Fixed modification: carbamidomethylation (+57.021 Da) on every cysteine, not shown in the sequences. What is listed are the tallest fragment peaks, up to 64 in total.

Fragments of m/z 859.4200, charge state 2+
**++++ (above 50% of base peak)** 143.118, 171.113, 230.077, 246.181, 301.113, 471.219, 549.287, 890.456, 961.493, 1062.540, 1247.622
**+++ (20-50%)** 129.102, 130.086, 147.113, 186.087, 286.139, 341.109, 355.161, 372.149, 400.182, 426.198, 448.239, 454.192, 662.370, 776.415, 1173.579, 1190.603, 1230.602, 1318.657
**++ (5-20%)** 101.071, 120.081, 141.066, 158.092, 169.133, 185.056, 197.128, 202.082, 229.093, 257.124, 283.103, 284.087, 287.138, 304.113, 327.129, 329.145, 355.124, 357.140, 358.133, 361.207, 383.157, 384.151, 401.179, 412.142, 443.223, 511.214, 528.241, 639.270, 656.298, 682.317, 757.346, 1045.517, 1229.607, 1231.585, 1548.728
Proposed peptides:
1. AVDNAGQTANNITSDVK (prob. 0.99)
Mods: none
Monoisotopic mass: 1716.8279 Da
Error: -1.4 ppm
Matched intensity: 84%
Backbone bonds with an ion: 15 of 16
From protein: Antifreeze protein (D9Q98_007846, A0A9D4THN4)
Position in protein: 249-265
Species: Chlorella vulgaris
Observed mass: 1716.825 Da
Order taken from the database: A1-V2
Assignments:
y1	147.113
y2	246.181
y3	361.207
y4	448.239
y5	549.287
y6	662.370
y7	776.415
y8	890.456
y9	961.493
y10	1062.540
y11	1190.603
y12	1247.622
y13	1318.657
b2	171.113
b3	286.139
b4	400.182
b5	471.219
b6	528.241
b7	656.298
b8	757.346
y1-H2O	129.102
y1-NH3	130.086
y10-NH3	1045.517
y11-NH3	1173.579
y12-H2O	1229.607
y12-NH3	1230.602
b4-NH3	383.157
b5-NH3	454.192
b6-NH3	511.214
b7-NH3	639.270
a2	143.118
a5	443.223
internal-NA-CO	158.092
internal-NA	186.087
internal-DN-CO	202.082
internal-NN	229.093
internal-DN	230.077
internal-AGQ	257.124
internal-DNA	301.113
internal-TSD	304.113
internal-VDN	329.145
internal-DNAG	358.133
internal-TANN	401.179
Q immonium	101.071

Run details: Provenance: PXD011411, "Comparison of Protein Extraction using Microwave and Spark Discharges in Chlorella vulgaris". Taxon: Chlorella vulgaris. Sample details: material: whole cells; treatment: spark discharge; extract: pellet; time: directly processed. The proteins were cleaved with trypsin. Setup: Q Exactive, HCD.